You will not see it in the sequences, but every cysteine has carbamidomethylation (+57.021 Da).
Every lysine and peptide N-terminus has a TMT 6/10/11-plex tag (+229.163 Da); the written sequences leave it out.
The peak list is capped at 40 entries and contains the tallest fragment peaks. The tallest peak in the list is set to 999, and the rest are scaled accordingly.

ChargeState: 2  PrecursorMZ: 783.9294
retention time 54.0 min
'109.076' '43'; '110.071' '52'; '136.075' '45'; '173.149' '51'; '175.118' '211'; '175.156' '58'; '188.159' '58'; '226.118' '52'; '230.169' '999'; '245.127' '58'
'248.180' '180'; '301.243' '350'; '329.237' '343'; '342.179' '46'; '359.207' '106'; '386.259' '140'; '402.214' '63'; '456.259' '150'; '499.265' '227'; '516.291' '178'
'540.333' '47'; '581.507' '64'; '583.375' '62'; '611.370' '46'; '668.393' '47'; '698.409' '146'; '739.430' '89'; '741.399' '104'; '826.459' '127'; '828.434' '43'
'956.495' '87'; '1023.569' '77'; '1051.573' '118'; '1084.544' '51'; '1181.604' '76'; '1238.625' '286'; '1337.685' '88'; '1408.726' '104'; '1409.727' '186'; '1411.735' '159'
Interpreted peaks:
y1	175.118
internal PGA	226.118
cleaved tag	230.169
internal PF	245.127
a1	301.243
b1	329.237
internal PPF	342.179
b2	386.259
y3-NH3	402.214
y4-NH3	499.265
y4	516.291
b4	540.333
a5	583.375
b5	611.370
b6	668.393
b7	739.430
y7	741.399
b8	826.459
y8	828.434
y10	956.495
a11	1023.569
b11	1051.573
y12	1084.544
y13	1181.604
y14	1238.625
Top hit: VGPGAGASPGAPPFR 99%
Molecular formula: C68[13C]4H112N19[15N]O19
Theoretical neutral mass: 1565.8517 Da
Error: -4.8 ppm
Cleavages seen: 10 of 14
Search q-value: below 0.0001
From protein: Gem-associated protein 5 (Gemin5, Q8BX17)
Location: 41-55
Protein's organism: Mus musculus
Precursor neutral mass: 1565.844 Da
Order taken from the database: P9-A11, P12-F14

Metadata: organism=Mus musculus. Experimental condition: material: CD4+ T cell blasts; extract: streptavidin affinity purification; mixed: p110δ-AviTag vs control pull-down, unstimulated vs TCR-stimulated. Proteolysis: trypsin. MS instrument: Q Exactive Plus | fragmentation: HCD.